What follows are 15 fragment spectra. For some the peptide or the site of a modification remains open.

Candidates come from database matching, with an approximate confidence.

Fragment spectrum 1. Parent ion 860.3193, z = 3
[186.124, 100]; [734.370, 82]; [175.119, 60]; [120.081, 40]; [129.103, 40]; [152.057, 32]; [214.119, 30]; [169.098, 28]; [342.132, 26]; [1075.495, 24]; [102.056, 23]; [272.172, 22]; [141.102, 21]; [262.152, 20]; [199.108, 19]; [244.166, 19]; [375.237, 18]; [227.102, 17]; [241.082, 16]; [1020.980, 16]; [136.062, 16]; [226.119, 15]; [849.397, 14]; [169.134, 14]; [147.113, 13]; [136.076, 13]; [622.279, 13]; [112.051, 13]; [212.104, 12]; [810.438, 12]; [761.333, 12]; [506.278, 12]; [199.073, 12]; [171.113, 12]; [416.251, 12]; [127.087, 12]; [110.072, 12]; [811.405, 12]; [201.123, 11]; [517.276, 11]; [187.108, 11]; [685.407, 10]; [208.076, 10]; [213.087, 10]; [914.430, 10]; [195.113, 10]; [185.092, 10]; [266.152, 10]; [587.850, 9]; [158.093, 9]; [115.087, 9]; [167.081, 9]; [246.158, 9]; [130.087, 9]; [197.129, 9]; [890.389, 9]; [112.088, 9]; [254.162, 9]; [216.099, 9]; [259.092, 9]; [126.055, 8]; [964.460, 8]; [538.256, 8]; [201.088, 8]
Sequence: EEEEDVDLFGS[+79.9663]DDEEEDAEAAR - likely
Peak identities: a1 at 102.056; immonium R-NH3 at 112.088; immonium F at 120.081; y1-NH3 at 158.093; y1 at 175.119; b2-H2O at 241.082; y2 at 246.158; b2 at 259.092; y5 at 517.276; y7 at 761.333; y8 at 890.389

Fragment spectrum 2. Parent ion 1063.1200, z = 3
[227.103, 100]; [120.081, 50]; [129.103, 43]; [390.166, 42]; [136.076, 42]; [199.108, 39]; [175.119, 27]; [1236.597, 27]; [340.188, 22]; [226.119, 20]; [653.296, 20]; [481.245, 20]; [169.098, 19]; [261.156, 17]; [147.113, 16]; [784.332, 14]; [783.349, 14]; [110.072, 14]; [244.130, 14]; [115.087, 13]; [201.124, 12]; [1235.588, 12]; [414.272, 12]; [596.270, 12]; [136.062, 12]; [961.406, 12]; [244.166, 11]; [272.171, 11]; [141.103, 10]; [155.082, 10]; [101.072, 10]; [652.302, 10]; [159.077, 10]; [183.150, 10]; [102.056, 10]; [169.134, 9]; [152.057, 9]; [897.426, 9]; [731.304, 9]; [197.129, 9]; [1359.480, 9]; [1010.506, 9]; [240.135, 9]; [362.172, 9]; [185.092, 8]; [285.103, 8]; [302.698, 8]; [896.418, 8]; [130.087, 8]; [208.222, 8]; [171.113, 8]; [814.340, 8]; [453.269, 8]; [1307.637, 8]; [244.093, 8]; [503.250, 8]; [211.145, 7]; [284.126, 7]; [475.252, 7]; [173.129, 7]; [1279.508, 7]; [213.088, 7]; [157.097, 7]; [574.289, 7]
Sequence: DEDRTNTFC[+57.0215]GTPEY[+79.9663]LAPELLMGN[+0.9840]GYNK at M+1 - probable
Formula: C133H201N34O51PS2
Monoisotopic mass: 3185.3359 Da
Bond coverage: 11 of 26
Protein match: non-specific serine/threonine protein kinase (stk-50, Q7RVX6)
Peak identities: immonium E at 102.056; immonium F at 120.081; y1-H2O at 129.103; y1-NH3 at 130.087; immonium Y at 136.076; y1 at 147.113; y2-NH3 at 244.130; y2 at 261.156; int. PEL at 340.188; y4 at 481.245; y5 at 596.270; y6 at 653.296; b6 at 731.304; y7 at 784.332; b7-H2O at 814.340; y8 at 897.426; b8-H2O at 961.406; y9 at 1010.506; y11 at 1236.597; b11-H2O at 1279.508; y12 at 1307.637

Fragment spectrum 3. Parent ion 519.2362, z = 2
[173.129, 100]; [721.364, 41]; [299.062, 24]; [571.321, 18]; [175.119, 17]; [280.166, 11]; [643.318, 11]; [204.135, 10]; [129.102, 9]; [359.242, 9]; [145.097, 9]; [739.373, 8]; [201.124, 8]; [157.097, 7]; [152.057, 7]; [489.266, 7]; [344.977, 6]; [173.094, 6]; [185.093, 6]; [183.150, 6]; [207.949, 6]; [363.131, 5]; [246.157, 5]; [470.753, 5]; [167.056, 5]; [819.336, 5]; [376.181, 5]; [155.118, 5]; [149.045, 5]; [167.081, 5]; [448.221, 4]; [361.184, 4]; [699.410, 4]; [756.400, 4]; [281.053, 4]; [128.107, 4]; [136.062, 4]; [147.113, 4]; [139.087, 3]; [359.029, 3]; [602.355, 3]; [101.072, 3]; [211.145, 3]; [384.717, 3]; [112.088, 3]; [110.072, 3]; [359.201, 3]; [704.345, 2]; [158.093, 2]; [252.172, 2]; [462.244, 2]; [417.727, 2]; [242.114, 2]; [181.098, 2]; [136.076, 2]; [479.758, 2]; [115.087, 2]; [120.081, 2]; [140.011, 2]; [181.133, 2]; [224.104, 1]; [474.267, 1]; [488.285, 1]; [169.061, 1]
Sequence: S[+79.9663]GNPILGDGK - probable
Formula: C40H69N12O18P
Monoisotopic mass: 1036.4590 Da
Bond coverage: 6 of 9
Protein match: 1,3-beta-glucan synthase (do, Q7S0A7)
Peak identities: y1-H2O at 129.102; a1 at 140.011; y1 at 147.113; y2 at 204.135; y4 at 376.181; y5 at 489.266; y6 at 602.355; y7 at 699.410

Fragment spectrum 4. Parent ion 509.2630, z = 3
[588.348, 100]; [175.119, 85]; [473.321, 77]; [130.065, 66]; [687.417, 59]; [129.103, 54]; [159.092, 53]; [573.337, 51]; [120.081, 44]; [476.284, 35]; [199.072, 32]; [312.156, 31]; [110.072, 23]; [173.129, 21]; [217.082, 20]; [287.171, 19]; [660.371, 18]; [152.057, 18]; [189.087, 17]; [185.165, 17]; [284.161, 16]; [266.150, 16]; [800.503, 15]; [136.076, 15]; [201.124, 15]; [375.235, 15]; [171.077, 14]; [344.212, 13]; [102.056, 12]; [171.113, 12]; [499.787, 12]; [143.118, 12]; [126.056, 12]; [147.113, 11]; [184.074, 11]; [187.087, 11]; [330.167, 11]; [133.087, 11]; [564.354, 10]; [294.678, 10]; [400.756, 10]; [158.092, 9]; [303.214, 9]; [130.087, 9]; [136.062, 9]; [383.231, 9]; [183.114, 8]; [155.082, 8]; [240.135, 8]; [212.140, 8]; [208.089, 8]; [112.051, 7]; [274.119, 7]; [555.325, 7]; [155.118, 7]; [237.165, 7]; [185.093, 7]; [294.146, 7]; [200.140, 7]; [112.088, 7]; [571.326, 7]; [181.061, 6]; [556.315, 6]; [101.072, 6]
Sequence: KT[+79.9663]SIGLWSPTSLR - probable
Formula: C65H109N18O22P
Monoisotopic mass: 1524.7701 Da
Bond coverage: 5 of 12
Peak identities: immonium R-NH3 at 112.088; y1-NH3 at 158.092; immonium W at 159.092; y1 at 175.119; b2-H3PO4 at 212.140; y5^2 at 287.171; y3 at 375.235; y4 at 476.284; y5-H2O at 555.325; y5-NH3 at 556.315; y5 at 573.337; y6 at 660.371

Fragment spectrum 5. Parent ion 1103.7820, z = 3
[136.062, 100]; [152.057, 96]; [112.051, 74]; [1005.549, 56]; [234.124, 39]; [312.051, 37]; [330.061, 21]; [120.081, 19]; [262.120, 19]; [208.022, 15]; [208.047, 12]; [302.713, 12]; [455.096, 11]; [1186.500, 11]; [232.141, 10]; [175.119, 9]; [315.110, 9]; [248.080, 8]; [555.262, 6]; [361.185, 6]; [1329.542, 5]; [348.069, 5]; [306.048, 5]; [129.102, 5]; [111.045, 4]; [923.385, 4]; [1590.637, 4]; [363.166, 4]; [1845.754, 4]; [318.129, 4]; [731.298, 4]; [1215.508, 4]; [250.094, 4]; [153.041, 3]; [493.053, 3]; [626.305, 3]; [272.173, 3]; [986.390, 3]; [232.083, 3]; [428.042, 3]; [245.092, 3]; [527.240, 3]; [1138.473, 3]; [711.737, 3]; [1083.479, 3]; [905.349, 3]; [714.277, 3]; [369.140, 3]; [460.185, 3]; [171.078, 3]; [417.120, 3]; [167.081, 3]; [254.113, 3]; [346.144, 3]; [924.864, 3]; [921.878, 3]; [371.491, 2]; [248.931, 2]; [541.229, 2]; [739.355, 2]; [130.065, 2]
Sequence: NFTDTSTAPTTTGS[+79.9663]PSASSSGGGGGGGGSC[+57.0215]AGHEGR at M+2 - likely or NFTDTSTAPTTT[+79.9663]GSPSASSSGGGGGGGGSC[+57.0215]AGHEGR at M+2 - unlikely
The site of the modification is ambiguous.
Peak identities (best match): immonium F at 120.081; y1 at 175.119; y2 at 232.141; a2 at 234.124; b2-NH3 at 245.092; b2 at 262.120; int. TDT at 318.129; b3-NH3 at 346.144; y3 at 361.185; b3 at 363.166; b4-H2O at 460.185; y5 at 555.262; y6 at 626.305; y22^2 at 923.385; y28-H3PO4^2 at 1186.500; y14 at 1215.508; y16 at 1329.542; y19 at 1590.637; y22 at 1845.754

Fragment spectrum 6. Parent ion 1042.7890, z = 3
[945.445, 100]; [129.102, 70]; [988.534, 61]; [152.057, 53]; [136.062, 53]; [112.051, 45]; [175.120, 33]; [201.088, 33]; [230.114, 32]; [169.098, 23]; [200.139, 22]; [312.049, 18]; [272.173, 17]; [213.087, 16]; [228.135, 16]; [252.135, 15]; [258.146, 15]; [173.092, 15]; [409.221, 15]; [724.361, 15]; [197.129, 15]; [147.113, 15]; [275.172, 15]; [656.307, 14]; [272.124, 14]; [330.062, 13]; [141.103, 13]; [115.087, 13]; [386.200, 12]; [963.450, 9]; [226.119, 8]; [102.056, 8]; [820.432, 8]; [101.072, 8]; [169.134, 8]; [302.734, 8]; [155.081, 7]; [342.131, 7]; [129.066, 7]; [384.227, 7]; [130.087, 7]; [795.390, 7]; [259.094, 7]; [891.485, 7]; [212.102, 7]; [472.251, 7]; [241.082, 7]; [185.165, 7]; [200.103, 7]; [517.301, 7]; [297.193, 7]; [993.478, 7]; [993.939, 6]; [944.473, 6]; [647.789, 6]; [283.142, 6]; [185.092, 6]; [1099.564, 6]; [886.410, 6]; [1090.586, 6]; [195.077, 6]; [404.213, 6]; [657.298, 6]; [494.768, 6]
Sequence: LRSDSNLS[+79.9663]S[+79.9663]SGDAGAAEETQPATTTLEQK at M+2 - unlikely or LRSDSNLS[+79.9663]SS[+79.9663]GDAGAAEETQPATTTLEQK at M+2 - unlikely or LRSDSNLSS[+79.9663]S[+79.9663]GDAGAAEETQPATTTLEQK at M+2 - unlikely or LRSDS[+79.9663]NLS[+79.9663]SSGDAGAAEETQPATTTLEQK at M+2 - unlikely
The site of the modification is ambiguous.
Peak identities (best match): immonium Q at 101.072; immonium E at 102.056; y1-H2O at 129.102; y1-NH3 at 130.087; y1 at 147.113; y2-NH3 at 258.146; y2 at 275.172; y3-H2O at 386.200; y3 at 404.213; b4 at 472.251; y9^2 at 494.768; y4 at 517.301; b6-NH3 at 656.307; y7 at 820.432; y8 at 891.485; y9 at 988.534; y10-NH3 at 1099.564

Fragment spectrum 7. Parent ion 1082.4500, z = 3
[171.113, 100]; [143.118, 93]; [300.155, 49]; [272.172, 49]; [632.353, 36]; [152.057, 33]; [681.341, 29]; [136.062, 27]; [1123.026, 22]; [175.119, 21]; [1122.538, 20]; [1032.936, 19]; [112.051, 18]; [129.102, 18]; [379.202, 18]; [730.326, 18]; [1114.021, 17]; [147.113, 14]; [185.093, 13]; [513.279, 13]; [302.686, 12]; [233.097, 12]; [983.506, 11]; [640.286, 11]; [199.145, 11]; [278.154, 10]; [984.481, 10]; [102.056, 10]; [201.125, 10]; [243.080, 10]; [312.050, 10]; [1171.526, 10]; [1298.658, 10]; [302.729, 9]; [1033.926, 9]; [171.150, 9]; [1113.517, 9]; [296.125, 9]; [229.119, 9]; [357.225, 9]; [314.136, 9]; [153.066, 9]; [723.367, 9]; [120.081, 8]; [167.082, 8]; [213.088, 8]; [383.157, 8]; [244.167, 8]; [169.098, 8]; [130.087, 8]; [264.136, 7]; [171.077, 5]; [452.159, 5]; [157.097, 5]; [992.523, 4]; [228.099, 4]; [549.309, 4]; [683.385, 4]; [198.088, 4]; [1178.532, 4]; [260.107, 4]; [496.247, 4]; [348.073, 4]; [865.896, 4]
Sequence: AVEMGSTEPSESISES[+79.9663]EPS[+79.9663]RPSSSSGLTMK at M+1 - unlikely or AVEMGSTEPSESISESEPS[+79.9663]RPSS[+79.9663]SSGLTMK at M+1 - unlikely or AVEMGSTEPSESISESEPS[+79.9663]RPS[+79.9663]SSSGLTMK at M+1 - unlikely or AVEMGSTEPSESISESEPSRPS[+79.9663]S[+79.9663]SSGLTMK at M+1 - unlikely
The site of the modification is ambiguous.
Peak identities (best match): immonium E at 102.056; y1-H2O at 129.102; y1-NH3 at 130.087; a2 at 143.118; y1 at 147.113; b2 at 171.113; y2 at 278.154; int. EPS-H2O at 296.125; b3 at 300.155; int. EPS at 314.136; y3 at 379.202; y5 at 549.309; y7 at 723.367; y22-H3PO4^2 at 1171.526

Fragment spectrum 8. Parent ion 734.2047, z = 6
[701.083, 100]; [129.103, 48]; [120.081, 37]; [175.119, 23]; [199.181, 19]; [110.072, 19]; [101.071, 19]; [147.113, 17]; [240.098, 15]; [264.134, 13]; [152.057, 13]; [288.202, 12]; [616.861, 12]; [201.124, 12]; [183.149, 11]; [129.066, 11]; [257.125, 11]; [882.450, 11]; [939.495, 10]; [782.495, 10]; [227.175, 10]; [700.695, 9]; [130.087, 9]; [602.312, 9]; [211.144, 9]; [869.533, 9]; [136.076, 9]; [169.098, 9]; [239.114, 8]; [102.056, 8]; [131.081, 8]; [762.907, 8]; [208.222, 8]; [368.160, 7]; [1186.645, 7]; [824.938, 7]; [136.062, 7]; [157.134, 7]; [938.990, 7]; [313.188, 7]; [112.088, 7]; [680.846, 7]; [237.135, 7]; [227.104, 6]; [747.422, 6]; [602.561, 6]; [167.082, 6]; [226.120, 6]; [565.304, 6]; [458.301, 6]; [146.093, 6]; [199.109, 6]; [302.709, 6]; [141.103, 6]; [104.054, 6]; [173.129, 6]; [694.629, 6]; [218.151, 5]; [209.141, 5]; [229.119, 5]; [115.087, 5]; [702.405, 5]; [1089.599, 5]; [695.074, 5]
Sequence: VTSPPPKPAPTQQQQQQQQQQQPS[+79.9663]KPSGPPPVAEKPSSFK at M+2 - unlikely or VTS[+79.9663]PPPKPAPTQQQQQQQQQQQPSKPSGPPPVAEKPSSFK at M+2 - unlikely or VTSPPPKPAPT[+79.9663]QQQQQQQQQQQPSKPSGPPPVAEKPSSFK at M+2 - unlikely
The site of the modification is ambiguous.
Peak identities (best match): immonium Q at 101.071; immonium E at 102.056; immonium F at 120.081; y1-H2O at 129.103; y1-NH3 at 130.087; y1 at 147.113; a2 at 173.129; b2 at 201.124; y5 at 565.304; y15^2 at 762.907; y10 at 1089.599; y11 at 1186.645

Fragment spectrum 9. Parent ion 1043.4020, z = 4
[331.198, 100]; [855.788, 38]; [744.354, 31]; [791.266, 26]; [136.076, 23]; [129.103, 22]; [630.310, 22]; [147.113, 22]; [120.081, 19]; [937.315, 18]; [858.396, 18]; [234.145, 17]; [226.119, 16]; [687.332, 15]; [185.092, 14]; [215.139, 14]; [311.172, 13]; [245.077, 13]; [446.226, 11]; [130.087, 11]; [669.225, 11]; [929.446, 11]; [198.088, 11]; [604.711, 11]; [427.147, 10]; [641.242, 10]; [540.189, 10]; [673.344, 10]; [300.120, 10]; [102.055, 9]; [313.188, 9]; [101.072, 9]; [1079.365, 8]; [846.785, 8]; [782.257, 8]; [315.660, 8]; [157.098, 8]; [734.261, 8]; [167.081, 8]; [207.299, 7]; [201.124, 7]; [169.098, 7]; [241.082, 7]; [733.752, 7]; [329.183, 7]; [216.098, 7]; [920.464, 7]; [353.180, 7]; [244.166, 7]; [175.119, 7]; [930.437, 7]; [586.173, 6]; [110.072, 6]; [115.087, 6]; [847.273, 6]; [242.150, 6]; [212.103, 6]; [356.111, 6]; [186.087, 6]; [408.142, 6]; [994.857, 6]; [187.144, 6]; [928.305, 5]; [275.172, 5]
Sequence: ATGHDHDDDDEEEDEYLQS[+79.9663]LLGGGDSDDEANGGPSDPSK at M+2 - possible or ATGHDHDDDDEEEDEYLQSLLGGGDS[+79.9663]DDEANGGPSDPSK at M+2 - unlikely
The site of the modification is ambiguous.
Protein match: FK506-binding protein 4 (fkr-4, Q7SCN0)
Peak identities (best match): immonium Q at 101.072; immonium E at 102.055; immonium H at 110.072; y1-H2O at 129.103; y1-NH3 at 130.087; immonium Y at 136.076; y1 at 147.113; y3-H2O^2 at 157.098; int. PS-H2O at 167.081; int. PS at 185.092; int. AN at 186.087; b3-H2O at 212.103; y2 at 234.145; int. LQ at 242.150; int. DE at 245.077; int. PSD at 300.120; y3-H2O at 313.188; y6^2 at 315.660; y3 at 331.198; int. DEY at 408.142; y4 at 446.226; b10^2 at 540.189; b11^2 at 604.711; y6 at 630.310; b12^2 at 669.225; y7 at 687.332; b13^2 at 733.752; y8 at 744.354; b14-H2O^2 at 782.257; b14^2 at 791.266; b15-H2O^2 at 846.785; b15^2 at 855.788; y9 at 858.396; b16-H2O^2 at 928.305; b16^2 at 937.315; b10 at 1079.365

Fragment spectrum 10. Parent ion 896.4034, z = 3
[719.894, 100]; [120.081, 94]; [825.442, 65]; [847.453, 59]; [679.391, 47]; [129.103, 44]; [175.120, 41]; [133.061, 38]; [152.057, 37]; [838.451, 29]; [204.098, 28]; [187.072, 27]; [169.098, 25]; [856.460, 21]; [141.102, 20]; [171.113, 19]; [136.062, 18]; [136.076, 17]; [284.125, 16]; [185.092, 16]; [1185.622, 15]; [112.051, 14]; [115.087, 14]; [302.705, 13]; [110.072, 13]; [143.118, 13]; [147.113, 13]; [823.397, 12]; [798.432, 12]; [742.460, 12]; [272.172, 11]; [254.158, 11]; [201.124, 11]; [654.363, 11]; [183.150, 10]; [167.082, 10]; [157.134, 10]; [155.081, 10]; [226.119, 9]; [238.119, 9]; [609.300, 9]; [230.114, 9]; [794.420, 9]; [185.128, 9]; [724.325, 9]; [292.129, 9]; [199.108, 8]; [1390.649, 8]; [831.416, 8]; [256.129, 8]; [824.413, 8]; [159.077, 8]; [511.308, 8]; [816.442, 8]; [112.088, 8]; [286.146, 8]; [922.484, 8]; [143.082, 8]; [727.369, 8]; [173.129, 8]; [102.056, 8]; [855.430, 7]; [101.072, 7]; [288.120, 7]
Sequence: no reliable match

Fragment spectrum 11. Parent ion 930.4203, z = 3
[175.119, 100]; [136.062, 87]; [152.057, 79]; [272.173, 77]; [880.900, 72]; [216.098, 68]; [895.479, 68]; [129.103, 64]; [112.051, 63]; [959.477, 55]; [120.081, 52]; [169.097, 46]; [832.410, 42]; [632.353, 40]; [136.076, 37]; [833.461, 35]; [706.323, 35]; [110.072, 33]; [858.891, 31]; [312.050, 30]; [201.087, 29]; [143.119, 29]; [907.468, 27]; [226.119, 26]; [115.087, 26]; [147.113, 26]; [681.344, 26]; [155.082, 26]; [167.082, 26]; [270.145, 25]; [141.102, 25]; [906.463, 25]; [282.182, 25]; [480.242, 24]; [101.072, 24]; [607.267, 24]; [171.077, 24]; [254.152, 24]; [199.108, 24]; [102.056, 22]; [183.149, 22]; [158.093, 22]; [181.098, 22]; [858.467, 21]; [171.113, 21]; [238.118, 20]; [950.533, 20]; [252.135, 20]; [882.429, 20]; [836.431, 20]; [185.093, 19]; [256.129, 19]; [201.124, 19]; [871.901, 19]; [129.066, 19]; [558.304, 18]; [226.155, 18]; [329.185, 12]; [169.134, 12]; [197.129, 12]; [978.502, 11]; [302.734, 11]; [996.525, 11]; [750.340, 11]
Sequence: GLPTHGSGGGGGGGSGSPSALT[+79.9663]PGVVGGGM[+15.9949]NR at M+1 - unlikely or GLPTHGSGGGGGGGSGS[+79.9663]PSALTPGVVGGGM[+15.9949]NR at M+1 - unlikely or GLPTHGS[+79.9663]GGGGGGGSGSPSALTPGVVGGGM[+15.9949]NR at M+1 - unlikely or GLPTHGSGGGGGGGSGSPS[+79.9663]ALTPGVVGGGM[+15.9949]NR at M+1 - unlikely
The site of the modification is ambiguous.
Peak identities (best match): immonium H at 110.072; a2 at 143.119; y1-NH3 at 158.093; b2 at 171.113; y1 at 175.119; y10^2 at 480.242; y6 at 607.267; y7 at 706.323; y10-CH4SO at 895.479; y10 at 959.477

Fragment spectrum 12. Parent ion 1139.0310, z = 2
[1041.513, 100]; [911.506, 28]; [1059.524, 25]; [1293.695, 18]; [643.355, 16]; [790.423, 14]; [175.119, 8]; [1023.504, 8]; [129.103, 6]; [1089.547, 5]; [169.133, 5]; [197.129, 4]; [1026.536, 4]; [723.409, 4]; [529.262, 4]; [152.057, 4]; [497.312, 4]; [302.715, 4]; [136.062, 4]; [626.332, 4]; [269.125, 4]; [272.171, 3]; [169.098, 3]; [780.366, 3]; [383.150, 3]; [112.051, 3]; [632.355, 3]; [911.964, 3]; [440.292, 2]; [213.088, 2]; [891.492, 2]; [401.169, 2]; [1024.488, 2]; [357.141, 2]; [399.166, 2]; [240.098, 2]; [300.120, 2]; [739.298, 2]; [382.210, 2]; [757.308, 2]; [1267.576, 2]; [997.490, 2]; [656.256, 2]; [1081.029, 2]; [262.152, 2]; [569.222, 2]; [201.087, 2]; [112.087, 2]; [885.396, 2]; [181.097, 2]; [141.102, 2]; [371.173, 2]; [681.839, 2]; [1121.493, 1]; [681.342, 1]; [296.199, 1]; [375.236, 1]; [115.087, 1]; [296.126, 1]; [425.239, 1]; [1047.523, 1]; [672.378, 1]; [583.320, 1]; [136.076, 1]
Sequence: DSAT[+79.9663]PDSTKPAVDPAAAAAAAAAR at M+1 - possible or DSATPDS[+79.9663]TKPAVDPAAAAAAAAAR at M+1 - unlikely or DS[+79.9663]ATPDSTKPAVDPAAAAAAAAAR at M+1 - unlikely or DSATPDST[+79.9663]KPAVDPAAAAAAAAAR at M+1 - unlikely
The site of the modification is ambiguous.
Protein match: KH domain-containing protein (NCU01665, V5IQ47)
Peak identities (best match): immonium R-NH3 at 112.087; y1 at 175.119; int. PDS at 300.120; b4-H3PO4 at 357.141; int. PAAAA at 382.210; int. PDST at 401.169; int. PDSTK at 529.262; b6-H3PO4 at 569.222; b7-H3PO4 at 656.256; y8 at 672.378; b8-H3PO4 at 757.308; b9-H3PO4 at 885.396; y11 at 911.506; y12 at 1026.536; y23^2 at 1081.029; prec-H3PO4^2 at 1089.547; b13-H3PO4 at 1267.576; y15 at 1293.695

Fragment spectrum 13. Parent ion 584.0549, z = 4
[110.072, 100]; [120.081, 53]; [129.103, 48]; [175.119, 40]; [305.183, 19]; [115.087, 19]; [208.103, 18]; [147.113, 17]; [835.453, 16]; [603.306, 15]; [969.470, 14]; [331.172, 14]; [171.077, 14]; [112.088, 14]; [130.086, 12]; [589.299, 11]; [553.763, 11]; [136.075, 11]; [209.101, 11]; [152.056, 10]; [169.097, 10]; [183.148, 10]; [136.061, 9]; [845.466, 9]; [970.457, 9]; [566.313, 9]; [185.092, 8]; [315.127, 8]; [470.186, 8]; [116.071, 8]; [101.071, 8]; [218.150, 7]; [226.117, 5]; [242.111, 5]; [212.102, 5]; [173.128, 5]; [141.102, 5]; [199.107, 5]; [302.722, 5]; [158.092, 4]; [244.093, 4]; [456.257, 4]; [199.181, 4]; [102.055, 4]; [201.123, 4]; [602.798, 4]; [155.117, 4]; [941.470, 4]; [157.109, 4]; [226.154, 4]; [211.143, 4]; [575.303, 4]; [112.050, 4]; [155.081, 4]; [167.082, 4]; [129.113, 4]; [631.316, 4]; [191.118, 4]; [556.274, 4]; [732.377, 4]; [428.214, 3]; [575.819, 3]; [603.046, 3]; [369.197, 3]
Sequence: VS[+79.9663]STLDRDAIHVLINEAISAK at M+1 - likely or VSS[+79.9663]TLDRDAIHVLINEAISAK at M+1 - unlikely or VSST[+79.9663]LDRDAIHVLINEAISAK at M+1 - unlikely
The site of the modification is ambiguous.
Protein match: Coatomer subunit delta (NCU00493, Q7RWT5)
Peak identities (best match): immonium E at 102.055; immonium H at 110.072; immonium R-NH3 at 112.088; y1-H2O at 129.103; immonium R at 129.113; y1-NH3 at 130.086; y1 at 147.113; b2-H3PO4 at 169.097; y2-NH3 at 201.123; y2 at 218.150; y3 at 305.183; int. INEA at 428.214; int. RDAI at 456.257; b11-H3PO4^2 at 589.299; y7 at 732.377; y8 at 845.466

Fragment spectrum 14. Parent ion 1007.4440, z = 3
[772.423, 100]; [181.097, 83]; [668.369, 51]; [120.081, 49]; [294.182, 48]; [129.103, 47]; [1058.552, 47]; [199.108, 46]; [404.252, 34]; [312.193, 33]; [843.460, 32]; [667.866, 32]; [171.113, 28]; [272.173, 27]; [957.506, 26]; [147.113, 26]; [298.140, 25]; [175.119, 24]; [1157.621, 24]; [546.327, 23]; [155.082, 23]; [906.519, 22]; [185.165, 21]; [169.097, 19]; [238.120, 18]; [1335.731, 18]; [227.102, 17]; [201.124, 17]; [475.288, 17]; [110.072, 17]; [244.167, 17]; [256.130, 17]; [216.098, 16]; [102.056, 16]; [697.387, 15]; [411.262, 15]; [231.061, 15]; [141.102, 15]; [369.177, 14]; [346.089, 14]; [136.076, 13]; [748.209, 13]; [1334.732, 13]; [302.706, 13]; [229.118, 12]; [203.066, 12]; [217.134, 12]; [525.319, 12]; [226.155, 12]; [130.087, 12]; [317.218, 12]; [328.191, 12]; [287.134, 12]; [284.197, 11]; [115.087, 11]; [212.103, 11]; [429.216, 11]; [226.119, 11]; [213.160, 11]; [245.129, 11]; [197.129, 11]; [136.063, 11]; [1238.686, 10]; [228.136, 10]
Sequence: VAEEYVC[+57.0215]TDC[+57.0215]GTLDS[+79.9663]PEWRKGPSGPK at M+2 - unlikely or VAEEYVC[+57.0215]TDC[+57.0215]GTLDSPEWRKGPS[+79.9663]GPK at M+2 - unlikely or VAEEY[+79.9663]VC[+57.0215]TDC[+57.0215]GTLDSPEWRKGPSGPK at M+2 - unlikely
The site of the modification is ambiguous.
Peak identities (best match): immonium E at 102.056; y1-H2O at 129.103; y1-NH3 at 130.087; immonium Y at 136.076; y1 at 147.113; b2 at 171.113; y2-H2O at 226.155; y2 at 244.167; y11 at 1238.686

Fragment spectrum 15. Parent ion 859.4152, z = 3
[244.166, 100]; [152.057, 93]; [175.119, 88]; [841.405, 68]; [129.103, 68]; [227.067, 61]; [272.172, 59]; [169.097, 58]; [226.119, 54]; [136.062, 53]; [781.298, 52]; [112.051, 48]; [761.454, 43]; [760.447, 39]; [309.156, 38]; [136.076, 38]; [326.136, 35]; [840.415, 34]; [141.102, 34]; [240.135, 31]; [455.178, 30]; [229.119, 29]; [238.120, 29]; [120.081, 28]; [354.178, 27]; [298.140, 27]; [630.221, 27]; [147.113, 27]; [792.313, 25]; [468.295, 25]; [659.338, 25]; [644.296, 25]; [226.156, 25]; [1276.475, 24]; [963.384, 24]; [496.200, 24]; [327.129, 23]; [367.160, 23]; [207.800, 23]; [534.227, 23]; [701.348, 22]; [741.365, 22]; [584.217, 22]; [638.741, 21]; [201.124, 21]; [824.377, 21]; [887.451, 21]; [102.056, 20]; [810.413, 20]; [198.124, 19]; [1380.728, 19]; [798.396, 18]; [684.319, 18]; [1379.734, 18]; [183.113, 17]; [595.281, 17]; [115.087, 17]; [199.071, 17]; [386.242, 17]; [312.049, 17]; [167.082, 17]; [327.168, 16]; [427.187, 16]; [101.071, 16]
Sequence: TSLSSAATPAASAPAPALAS[+79.9663]KPDNNGK at M+1 - unlikely or TSLS[+79.9663]SAATPAASAPAPALASKPDNNGK at M+1 - unlikely or TSLSSAAT[+79.9663]PAASAPAPALASKPDNNGK at M+1 - unlikely or T[+79.9663]SLSSAATPAASAPAPALASKPDNNGK at M+1 - unlikely
The site of the modification is ambiguous.
Peak identities (best match): y1-H2O at 129.103; y1 at 147.113; y6 at 644.296; b8-H2O at 701.348; b9-H2O at 798.396; y8-H3PO4 at 841.405; b10 at 887.451

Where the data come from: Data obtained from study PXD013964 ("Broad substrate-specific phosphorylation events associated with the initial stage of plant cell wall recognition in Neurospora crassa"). The sample under study is from Neurospora crassa. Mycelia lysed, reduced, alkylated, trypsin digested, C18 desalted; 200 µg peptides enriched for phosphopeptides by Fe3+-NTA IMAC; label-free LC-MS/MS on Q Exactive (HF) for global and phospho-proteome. Digestion protease: trypsin.